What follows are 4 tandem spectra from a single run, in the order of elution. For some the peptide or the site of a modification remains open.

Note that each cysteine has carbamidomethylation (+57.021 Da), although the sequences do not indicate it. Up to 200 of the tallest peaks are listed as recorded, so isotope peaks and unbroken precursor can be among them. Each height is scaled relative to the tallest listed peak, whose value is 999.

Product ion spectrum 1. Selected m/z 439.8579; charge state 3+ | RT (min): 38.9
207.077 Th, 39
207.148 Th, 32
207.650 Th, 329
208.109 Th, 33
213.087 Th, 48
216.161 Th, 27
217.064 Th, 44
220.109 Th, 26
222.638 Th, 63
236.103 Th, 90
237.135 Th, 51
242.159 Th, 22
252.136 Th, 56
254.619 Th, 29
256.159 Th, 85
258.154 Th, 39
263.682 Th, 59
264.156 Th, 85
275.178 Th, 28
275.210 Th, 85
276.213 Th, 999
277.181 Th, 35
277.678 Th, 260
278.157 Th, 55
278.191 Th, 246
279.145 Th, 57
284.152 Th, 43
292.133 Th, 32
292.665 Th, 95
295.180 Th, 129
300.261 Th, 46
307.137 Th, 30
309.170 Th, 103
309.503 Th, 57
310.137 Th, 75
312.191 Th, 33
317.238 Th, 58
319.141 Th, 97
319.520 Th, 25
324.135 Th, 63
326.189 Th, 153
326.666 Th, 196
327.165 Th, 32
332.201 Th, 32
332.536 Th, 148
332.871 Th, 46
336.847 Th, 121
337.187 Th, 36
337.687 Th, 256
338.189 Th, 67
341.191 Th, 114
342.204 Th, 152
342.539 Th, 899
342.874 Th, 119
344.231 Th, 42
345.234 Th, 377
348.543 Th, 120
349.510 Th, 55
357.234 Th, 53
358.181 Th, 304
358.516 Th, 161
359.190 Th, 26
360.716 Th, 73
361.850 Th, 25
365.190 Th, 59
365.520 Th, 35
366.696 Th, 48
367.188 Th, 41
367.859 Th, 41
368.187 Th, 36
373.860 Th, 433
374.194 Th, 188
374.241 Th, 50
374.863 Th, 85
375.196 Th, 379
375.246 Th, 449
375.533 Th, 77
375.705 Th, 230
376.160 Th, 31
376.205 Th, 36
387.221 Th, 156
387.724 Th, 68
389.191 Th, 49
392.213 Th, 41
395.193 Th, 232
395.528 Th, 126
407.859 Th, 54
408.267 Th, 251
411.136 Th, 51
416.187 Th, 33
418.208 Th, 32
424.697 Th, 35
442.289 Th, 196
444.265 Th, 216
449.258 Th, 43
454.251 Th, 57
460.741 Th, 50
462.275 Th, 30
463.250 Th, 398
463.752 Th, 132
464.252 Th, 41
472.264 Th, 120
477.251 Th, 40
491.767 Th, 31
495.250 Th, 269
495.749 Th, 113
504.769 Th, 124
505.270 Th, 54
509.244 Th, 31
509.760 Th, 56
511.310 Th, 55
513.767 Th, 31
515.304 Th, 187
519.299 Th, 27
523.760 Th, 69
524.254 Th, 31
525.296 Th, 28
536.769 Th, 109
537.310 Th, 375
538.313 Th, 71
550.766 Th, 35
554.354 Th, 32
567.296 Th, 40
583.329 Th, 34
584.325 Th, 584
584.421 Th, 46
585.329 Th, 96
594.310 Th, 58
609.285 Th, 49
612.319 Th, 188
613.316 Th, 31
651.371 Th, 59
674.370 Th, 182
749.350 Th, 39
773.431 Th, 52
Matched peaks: {"213.09": "b2-H2O", "278.16": "y2-NH3", "295.18": "y2", "337.69": "y5++", "338.19": "y5++ iso1", "387.22": "y6++", "387.72": "y6++ iso1", "408.27": "y3", "460.74": "y7++", "495.25": "y8-H3PO4++", "495.75": "y8-H3PO4++ iso1", "519.30": "y4-H2O", "537.31": "y4", "538.31": "y4 iso1", "674.37": "y5", "773.43": "y6"}
Best candidate: ETS[+79.9663]M[+15.9949]VHELNR[+6.0201], 85% or ET[+79.9663]SM[+15.9949]VHELNR[+6.0201], 5%
Positional isomers that this scan does not fully resolve.
Formula: C43[13C]6H83N16O22PS; Intensity explained: 14%

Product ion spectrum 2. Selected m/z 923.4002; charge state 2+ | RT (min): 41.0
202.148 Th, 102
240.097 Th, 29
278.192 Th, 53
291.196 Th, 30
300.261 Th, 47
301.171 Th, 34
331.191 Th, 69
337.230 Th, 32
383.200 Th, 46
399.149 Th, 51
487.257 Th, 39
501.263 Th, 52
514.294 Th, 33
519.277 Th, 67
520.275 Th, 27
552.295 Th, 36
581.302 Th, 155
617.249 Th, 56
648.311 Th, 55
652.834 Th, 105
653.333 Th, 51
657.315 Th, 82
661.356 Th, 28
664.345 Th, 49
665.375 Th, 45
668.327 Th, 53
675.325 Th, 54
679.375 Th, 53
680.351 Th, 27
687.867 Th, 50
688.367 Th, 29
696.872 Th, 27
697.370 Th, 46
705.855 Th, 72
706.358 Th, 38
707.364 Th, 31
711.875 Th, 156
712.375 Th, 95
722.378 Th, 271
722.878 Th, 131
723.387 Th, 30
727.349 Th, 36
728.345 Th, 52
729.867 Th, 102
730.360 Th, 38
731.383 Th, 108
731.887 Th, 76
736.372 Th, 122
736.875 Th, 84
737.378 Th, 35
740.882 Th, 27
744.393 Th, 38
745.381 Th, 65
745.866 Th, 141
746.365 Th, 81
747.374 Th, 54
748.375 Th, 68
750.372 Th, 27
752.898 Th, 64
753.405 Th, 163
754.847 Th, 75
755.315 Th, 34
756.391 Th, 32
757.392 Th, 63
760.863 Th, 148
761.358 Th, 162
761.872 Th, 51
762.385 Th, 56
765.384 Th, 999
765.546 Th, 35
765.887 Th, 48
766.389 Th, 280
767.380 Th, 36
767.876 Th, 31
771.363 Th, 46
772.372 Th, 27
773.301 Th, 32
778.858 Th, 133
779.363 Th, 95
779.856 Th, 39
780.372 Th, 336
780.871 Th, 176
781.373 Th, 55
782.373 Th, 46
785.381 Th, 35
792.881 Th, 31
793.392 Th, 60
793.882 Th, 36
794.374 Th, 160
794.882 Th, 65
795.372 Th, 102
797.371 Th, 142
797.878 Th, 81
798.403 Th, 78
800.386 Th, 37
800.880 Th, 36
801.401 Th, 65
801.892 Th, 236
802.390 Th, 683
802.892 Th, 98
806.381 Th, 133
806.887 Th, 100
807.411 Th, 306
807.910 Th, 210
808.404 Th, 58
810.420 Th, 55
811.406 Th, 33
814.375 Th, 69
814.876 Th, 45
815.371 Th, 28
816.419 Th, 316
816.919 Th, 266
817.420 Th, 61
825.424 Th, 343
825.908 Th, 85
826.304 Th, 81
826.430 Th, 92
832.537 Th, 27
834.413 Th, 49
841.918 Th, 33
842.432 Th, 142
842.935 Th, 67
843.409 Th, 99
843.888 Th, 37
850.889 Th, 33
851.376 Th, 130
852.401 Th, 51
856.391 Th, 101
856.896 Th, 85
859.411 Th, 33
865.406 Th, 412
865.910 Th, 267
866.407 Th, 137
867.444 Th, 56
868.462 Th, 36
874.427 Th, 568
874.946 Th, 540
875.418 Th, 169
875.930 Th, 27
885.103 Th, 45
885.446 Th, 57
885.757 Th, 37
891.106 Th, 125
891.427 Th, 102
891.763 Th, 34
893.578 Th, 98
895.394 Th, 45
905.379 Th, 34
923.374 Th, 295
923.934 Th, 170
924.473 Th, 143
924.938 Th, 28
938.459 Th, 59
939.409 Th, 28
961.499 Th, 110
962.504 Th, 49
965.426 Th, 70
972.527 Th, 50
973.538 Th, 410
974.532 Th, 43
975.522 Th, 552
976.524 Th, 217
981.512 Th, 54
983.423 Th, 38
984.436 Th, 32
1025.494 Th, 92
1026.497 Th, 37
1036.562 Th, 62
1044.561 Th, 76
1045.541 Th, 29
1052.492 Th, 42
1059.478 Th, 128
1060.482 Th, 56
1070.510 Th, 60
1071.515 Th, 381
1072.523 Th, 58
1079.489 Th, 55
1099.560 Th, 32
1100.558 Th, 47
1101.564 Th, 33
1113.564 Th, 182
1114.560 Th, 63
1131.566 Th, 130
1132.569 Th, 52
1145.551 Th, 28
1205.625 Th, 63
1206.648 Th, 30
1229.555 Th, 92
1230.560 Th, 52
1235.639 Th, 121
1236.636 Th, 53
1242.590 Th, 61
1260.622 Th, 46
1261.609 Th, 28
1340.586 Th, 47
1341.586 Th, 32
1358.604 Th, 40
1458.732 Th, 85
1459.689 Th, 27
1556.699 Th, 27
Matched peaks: {"383.20": "y3", "519.28": "b5-H3PO4", "520.28": "b5-H3PO4 iso1", "581.30": "y5", "617.25": "b5", "668.33": "y6", "696.87": "y13-H3PO4++", "745.87": "y13++", "746.37": "y13++ iso1", "765.38": "y7", "766.39": "y7 iso1", "773.30": "b7-H3PO4", "780.37": "y14-H3PO4++", "780.87": "y14-H3PO4++ iso1", "781.37": "y14-H3PO4++ iso2", "975.52": "y9", "976.52": "y9 iso1", "1131.57": "y11-H3PO4", "1132.57": "y11-H3PO4 iso1", "1229.56": "y11", "1230.56": "y11 iso1", "1260.62": "y12-H3PO4", "1340.59": "y12-H2O", "1341.59": "y12-H2O iso1", "1358.60": "y12"}
Best candidate: TSS[+79.9663]K[+4.0251]ESS[+79.9663]PIPSPTSDR[+6.0201], 65% or T[+79.9663]SSK[+4.0251]ESS[+79.9663]PIPSPTSDR[+6.0201], 20% or TS[+79.9663]SK[+4.0251]ESS[+79.9663]PIPSPTSDR[+6.0201], 5% or TSS[+79.9663]K[+4.0251]ES[+79.9663]SPIPSPTSDR[+6.0201], 5%
Positional isomers that this scan does not fully resolve.

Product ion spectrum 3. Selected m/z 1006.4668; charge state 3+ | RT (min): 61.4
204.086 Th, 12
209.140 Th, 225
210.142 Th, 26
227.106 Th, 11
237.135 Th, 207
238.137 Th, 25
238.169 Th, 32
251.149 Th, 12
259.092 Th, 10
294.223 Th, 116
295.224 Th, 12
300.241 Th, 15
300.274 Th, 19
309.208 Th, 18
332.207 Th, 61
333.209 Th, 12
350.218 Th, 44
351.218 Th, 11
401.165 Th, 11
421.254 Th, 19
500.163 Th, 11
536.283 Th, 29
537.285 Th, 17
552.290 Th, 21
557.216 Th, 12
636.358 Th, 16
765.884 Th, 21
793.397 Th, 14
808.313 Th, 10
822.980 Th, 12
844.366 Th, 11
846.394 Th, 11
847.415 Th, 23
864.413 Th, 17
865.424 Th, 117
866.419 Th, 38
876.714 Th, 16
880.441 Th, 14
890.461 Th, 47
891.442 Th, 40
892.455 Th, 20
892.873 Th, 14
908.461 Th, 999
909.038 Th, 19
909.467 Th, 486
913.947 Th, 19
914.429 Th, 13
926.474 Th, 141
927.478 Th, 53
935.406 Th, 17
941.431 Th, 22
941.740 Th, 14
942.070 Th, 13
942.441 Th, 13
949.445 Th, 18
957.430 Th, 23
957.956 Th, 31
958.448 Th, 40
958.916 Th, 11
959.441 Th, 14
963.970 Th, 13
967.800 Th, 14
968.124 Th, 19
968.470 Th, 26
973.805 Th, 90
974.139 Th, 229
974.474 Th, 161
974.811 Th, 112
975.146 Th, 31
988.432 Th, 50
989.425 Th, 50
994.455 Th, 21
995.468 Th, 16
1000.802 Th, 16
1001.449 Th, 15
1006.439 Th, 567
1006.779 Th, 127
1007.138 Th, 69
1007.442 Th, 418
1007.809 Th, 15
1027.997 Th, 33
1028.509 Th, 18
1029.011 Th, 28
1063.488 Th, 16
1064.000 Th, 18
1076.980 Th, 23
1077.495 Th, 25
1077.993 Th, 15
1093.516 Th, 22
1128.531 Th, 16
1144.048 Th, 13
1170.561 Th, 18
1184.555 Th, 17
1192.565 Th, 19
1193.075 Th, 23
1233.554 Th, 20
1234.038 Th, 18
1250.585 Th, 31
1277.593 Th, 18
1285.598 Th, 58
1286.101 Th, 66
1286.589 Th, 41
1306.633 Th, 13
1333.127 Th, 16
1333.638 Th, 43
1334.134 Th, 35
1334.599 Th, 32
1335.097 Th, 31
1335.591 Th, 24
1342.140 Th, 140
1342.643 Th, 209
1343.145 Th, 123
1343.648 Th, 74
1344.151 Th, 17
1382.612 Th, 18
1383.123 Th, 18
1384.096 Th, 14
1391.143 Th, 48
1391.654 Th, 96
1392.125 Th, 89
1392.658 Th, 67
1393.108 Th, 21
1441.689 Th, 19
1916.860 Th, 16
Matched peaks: {"209.14": "a2", "210.14": "a2 iso1", "237.14": "b2", "238.14": "b2 iso1", "238.17": "y2", "309.21": "y3", "332.21": "b3-H2O", "333.21": "b3-H2O iso1", "350.22": "b3", "351.22": "b3 iso1", "421.25": "b4", "536.28": "b5", "537.29": "b5 iso1", "552.29": "y5", "557.22": "int. PSENE", "793.40": "b7", "847.42": "y8-H2O", "865.42": "y8", "913.95": "b16-H3PO4++", "973.81": "precursor-H3PO4+++", "974.14": "precursor-H3PO4+++ iso1", "974.47": "precursor-H3PO4+++ iso2", "974.81": "precursor-H3PO4+++ iso3", "989.43": "y17-NH3++", "994.46": "y9", "1000.80": "precursor-NH3+++", "1028.00": "b18-H3PO4++", "1063.49": "y18++", "1076.98": "b18++", "1093.52": "y10", "1128.53": "y20-H3PO4++", "1184.56": "b21-H3PO4++", "1192.57": "y21-H3PO4++", "1193.08": "y21-H3PO4++ iso1", "1233.55": "b21++", "1285.60": "y23-H3PO4++", "1286.10": "y23-H3PO4++ iso1", "1334.60": "y23++", "1335.10": "y23++ iso1", "1335.59": "y23++ iso2", "1342.14": "y24-H3PO4++", "1342.64": "y24-H3PO4++ iso1", "1343.15": "y24-H3PO4++ iso2", "1343.65": "y24-H3PO4++ iso3", "1382.61": "y24-NH3++", "1383.12": "y24-NH3++ iso1", "1391.14": "y24++", "1391.65": "y25-H3PO4++"}
Best candidate: HVIADQEVMETNR[+6.0201]VES[+79.9663]VEPSENEASK[+4.0251], 90% or HVIADQEVMET[+79.9663]NR[+6.0201]VESVEPSENEASK[+4.0251], 5%
Positional isomers that this scan does not fully resolve.
Formula: C114[13C]6H192[2H]4N35O51PS; Intensity explained: 38%

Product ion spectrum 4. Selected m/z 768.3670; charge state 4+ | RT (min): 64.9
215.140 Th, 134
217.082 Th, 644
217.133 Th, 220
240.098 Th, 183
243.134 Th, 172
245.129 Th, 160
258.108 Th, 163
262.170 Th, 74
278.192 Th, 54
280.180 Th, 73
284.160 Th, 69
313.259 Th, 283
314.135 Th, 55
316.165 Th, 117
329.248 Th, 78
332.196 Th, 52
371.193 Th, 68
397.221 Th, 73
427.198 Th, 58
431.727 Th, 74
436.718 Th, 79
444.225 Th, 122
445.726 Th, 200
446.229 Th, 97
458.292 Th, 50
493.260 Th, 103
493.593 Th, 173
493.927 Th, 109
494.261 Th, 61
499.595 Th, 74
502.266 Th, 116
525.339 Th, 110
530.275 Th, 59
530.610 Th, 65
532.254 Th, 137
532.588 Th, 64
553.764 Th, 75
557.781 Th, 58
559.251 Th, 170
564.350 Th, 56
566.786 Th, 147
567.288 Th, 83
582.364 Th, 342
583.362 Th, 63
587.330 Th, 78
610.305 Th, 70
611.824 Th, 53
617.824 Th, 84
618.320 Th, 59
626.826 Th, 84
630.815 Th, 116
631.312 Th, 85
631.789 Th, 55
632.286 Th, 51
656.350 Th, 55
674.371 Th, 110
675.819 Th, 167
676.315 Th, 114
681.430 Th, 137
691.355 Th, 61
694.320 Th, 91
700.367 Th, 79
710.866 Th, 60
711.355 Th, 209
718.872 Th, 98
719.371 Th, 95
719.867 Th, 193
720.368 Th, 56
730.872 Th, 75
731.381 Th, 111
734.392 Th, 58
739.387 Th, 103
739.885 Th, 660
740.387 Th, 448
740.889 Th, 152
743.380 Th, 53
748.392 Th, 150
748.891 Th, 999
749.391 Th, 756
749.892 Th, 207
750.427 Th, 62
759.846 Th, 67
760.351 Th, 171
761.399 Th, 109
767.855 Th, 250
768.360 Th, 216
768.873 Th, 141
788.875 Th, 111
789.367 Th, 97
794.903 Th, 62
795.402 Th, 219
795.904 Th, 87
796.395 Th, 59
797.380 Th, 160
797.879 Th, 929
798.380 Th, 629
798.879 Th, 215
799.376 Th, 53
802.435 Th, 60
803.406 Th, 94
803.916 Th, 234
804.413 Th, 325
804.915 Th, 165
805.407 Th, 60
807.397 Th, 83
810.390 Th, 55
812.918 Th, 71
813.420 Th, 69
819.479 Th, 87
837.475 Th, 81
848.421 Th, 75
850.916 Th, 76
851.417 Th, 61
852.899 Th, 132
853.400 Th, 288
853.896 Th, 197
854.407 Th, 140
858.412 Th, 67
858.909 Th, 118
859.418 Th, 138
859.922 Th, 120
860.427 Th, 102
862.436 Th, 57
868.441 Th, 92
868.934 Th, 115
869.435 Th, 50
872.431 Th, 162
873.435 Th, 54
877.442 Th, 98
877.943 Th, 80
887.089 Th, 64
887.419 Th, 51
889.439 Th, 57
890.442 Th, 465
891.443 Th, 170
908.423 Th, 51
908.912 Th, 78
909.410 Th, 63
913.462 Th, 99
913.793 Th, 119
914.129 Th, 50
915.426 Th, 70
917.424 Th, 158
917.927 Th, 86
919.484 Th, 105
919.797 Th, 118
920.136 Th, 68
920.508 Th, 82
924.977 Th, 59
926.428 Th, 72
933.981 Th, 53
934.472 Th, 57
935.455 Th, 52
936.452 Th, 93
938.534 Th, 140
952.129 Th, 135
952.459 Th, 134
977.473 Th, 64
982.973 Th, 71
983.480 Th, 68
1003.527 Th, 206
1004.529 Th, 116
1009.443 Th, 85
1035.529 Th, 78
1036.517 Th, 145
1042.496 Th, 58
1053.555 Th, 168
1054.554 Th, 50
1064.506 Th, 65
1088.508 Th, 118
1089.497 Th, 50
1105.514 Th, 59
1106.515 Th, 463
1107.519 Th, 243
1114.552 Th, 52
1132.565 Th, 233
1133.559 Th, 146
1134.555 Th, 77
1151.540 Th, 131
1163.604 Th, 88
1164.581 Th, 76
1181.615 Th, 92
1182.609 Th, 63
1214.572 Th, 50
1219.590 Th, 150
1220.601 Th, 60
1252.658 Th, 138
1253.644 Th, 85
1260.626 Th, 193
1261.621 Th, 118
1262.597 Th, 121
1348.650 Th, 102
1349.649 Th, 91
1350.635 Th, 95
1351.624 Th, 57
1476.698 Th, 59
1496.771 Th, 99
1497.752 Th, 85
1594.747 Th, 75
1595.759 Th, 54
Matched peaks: {"215.14": "int. EL-CO", "217.08": "b2", "217.13": "int. PF-CO", "240.10": "int. EQ-H2O", "243.13": "int. EL", "245.13": "int. PF", "258.11": "int. EQ", "262.17": "int. K[+4.0251]E", "313.26": "y2", "314.14": "b3", "316.17": "int. PFA", "329.25": "int. PVK[+4.0251]", "371.19": "int. LEQ", "427.20": "y11+++", "436.72": "b8-H2O++", "444.23": "int. QPFA", "445.73": "b8++", "446.23": "b8++ iso1", "458.29": "int. EPVK[+4.0251]", "525.34": "y4", "532.25": "y14+++", "532.59": "y14+++ iso1", "553.76": "b10++", "559.25": "int. PFAQD", "564.35": "y5-H2O", "582.36": "y5", "583.36": "y5 iso1", "587.33": "int. PVK[+4.0251]EE", "610.31": "b11++", "626.83": "y12-H3PO4++", "631.79": "y11-NH3++", "632.29": "y11-NH3++ iso1", "656.35": "b6-H2O", "674.37": "b6", "675.82": "y12++", "676.32": "y12++ iso1", "681.43": "y6", "700.37": "y13-H3PO4++", "748.89": "y14-H3PO4++", "749.39": "y14-H3PO4++ iso1", "749.89": "y14-H3PO4++ iso2", "788.88": "y14-H2O++", "789.37": "y14-NH3++", "797.88": "y14++", "798.38": "y14++ iso1", "798.88": "y14++ iso2", "799.38": "y14++ iso3", "803.41": "b7", "812.92": "y15-H3PO4++", "813.42": "y15-H3PO4++ iso1", "837.48": "y8-H3PO4", "848.42": "y7", "852.90": "y15-H2O++", "853.40": "y15-NH3++", "853.90": "y15-NH3++ iso1", "872.43": "b8-H2O", "873.44": "b8-H2O iso1", "877.44": "y16-H3PO4++", "877.94": "y16-H3PO4++ iso1", "890.44": "b8", "891.44": "b8 iso1", "917.42": "y16-H2O++", "917.93": "y16-H2O++ iso1", "926.43": "y16++", "933.98": "y17-H3PO4++", "935.46": "y8", "938.53": "y9-H3PO4", "952.13": "y25+++", "952.46": "y25+++ iso1", "977.47": "b9", "982.97": "y17++", "983.48": "y17++ iso1", "1036.52": "y9", "1053.56": "y10-H3PO4", "1054.55": "y10-H3PO4 iso1", "1088.51": "b10-H2O", "1089.50": "b10-NH3", "1106.52": "b10", "1107.52": "b10 iso1", "1151.54": "y10", "1181.62": "y11-H3PO4", "1182.61": "y11-H3PO4 iso1", "1214.57": "y22-H3PO4++", "1219.59": "b11", "1220.60": "b11 iso1", "1252.66": "y12-H3PO4", "1348.65": "b12", "1349.65": "b12 iso1", "1350.64": "y12", "1476.70": "b13", "1496.77": "y14-H3PO4", "1594.75": "y14", "1595.76": "y14 iso1"}
Best candidate: SEPVK[+4.0251]EESSELEQPFAQDTSS[+79.9663]VGPDR[+6.0201]K[+4.0251], 85% or SEPVK[+4.0251]EESSELEQPFAQDTS[+79.9663]SVGPDR[+6.0201]K[+4.0251], 15%
Positional isomers that this scan does not fully resolve.
Formula: C119[13C]6H191[2H]8N34O53P; Intensity explained: 56%

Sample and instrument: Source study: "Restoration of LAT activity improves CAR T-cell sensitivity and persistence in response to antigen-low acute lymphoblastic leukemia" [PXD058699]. Biological source: Homo sapiens. Cleavage enzyme: trypsin. Instrument and fragmentation method: Q Exactive HF-X, HCD.